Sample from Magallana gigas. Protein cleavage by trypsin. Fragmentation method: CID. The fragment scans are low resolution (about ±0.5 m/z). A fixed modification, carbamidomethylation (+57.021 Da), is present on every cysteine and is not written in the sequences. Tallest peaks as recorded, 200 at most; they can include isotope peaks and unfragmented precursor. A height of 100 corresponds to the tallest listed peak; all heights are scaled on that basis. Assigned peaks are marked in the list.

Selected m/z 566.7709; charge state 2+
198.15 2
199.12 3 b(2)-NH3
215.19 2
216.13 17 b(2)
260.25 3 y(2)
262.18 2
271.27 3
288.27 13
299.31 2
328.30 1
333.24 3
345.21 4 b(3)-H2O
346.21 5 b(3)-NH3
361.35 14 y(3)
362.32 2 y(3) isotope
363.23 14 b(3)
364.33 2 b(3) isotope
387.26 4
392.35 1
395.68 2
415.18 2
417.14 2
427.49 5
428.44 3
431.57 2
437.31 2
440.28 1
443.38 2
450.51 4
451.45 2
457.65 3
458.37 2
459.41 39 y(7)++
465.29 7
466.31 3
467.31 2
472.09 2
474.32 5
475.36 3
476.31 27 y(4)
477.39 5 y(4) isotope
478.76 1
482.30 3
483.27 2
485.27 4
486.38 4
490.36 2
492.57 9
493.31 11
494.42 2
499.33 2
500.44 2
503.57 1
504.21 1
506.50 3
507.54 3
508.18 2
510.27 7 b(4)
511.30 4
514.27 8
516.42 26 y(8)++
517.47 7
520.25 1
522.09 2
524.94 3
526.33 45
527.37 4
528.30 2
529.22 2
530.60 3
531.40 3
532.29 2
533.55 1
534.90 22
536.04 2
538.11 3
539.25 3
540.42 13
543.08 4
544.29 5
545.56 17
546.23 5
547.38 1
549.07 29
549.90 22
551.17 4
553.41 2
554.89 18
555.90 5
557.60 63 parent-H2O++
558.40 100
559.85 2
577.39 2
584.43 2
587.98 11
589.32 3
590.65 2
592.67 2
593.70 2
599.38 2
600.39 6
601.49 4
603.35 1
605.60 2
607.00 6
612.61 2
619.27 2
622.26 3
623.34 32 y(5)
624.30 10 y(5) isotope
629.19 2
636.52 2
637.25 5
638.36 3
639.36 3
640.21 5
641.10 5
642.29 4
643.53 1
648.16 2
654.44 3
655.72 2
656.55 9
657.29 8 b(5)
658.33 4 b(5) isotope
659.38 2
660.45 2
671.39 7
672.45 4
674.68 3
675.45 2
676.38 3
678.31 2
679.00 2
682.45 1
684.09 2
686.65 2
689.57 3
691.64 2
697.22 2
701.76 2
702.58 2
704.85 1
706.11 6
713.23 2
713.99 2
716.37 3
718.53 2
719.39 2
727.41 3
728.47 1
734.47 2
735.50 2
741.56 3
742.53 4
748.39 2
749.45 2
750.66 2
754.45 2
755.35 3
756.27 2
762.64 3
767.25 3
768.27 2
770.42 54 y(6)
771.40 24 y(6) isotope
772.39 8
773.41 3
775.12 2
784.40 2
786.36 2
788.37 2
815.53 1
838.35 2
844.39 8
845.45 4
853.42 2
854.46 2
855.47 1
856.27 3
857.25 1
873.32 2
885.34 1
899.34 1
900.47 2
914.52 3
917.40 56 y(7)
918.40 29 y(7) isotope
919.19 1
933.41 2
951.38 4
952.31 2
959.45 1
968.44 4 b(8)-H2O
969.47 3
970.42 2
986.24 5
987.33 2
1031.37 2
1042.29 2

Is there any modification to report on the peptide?
Reportable modification: yes; oxidation on M3.

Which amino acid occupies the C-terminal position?
Lysine [K].

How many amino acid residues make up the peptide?
The peptide is 9 residues long.

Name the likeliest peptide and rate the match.
TNM[Oxidation]FFDTIK
Est. probability: 0.99
Alternatives: none

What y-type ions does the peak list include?
y2, y3, y4, y5, y6, y7 and y8.

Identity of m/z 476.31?
m/z 476.31 is y(4): the last 4 residues (DTIK), charge 1+.

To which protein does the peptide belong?
glycine dehydrogenase (aminomethyl-transferring) (CGI_10021361, K1RG52), residues 447 to 455.

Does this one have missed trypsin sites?
No site was missed.